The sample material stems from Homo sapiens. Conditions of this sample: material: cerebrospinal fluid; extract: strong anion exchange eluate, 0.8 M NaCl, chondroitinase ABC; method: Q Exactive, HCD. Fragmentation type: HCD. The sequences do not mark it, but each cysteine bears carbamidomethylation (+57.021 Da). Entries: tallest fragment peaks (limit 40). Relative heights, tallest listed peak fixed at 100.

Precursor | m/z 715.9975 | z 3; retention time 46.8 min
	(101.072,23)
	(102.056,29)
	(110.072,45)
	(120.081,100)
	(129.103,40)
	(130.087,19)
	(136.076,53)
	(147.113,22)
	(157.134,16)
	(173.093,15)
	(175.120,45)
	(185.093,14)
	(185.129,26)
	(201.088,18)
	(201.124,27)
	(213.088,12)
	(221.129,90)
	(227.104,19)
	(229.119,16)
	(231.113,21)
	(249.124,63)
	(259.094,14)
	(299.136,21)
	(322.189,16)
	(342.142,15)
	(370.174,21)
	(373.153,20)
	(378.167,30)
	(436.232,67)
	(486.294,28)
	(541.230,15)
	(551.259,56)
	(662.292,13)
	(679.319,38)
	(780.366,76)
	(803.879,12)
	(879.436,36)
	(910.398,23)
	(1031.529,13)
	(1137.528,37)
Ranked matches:
#1 TFEYPSNAVEEVTQN[Deamidated]NFR, very likely, 90%
#2 TFEYPSNAVEEVTQNN[Deamidated]FR, long shot, 5%
These differ only in where the modification sits.
Molecular formula: C94H136N24O34
Calculated mass: 2144.9651 Da
Error: +2.6 ppm
Intensity explained: 75%
Bond coverage: 12 of 17
Protein match: Inter-alpha-trypsin inhibitor heavy chain H4 (ITIH4, Q14624)
Neutral mass: 2144.971 Da
Peak identities, assuming the first: 175.12 = y1, 322.19 = y2, 436.23 = y3, 551.26 = y4, 679.32 = y5, 780.37 = y6, 879.44 = y7, 1137.53 = y9, 249.12 = b2, 378.17 = b3, 541.23 = b4, 910.40 = b8, 662.29 = y5-NH3, 231.11 = b2-H2O, 221.13 = a2, 185.09 = PS internal, 201.12 = VT internal, 229.12 = VE internal, 259.09 = EE internal, 299.14 = PSN internal, 370.17 = PSNA internal, 101.07 = immonium Q, 102.06 = immonium E, 120.08 = immonium F, 136.08 = immonium Y